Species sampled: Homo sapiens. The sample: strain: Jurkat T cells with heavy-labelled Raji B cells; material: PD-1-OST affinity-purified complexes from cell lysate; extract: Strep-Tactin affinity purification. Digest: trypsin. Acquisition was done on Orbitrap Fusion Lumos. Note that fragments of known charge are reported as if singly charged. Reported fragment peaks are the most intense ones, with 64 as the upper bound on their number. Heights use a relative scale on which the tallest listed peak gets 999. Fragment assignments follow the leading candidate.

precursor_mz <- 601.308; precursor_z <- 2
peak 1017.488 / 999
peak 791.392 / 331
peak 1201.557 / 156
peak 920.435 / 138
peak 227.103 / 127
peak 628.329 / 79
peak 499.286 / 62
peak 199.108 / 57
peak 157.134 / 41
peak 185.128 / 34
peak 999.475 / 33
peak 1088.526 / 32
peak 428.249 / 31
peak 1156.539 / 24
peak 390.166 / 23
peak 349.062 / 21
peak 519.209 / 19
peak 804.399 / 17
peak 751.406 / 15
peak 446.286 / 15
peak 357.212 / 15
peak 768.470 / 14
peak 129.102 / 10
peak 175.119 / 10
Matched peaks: 357.212 (y3 +ATR(+10)) | 428.249 (y4 +A) | 499.286 (y5 +A) | 628.329 (y6 +E) | 791.392 (y7 +Y) | 920.435 (y8 +E) | 1088.526 (y10 +AP) | 185.128 (b2 +LA) | 1017.488 (b10) | 999.475 (b10-18) | 157.134 (a2) | 199.108 (internal PE-28) | 227.103 (internal PE) | 390.166 (internal PEY) | 519.209 (internal PEYE)
Matches:
1. LAPEYEAAATR(+10) (99%)
Modified residues: a heavy SILAC label on R11
Chemical formula: C46[13C]6H82N10[15N]4O18
Theoretical neutral mass: 1200.6014 Da
Matched intensity: 88%
Cleavages seen: 9 of 10
Organism: Homo sapiens
Neutral mass: 1200.601 Da
Residues whose order the peaks leave open: A9-T10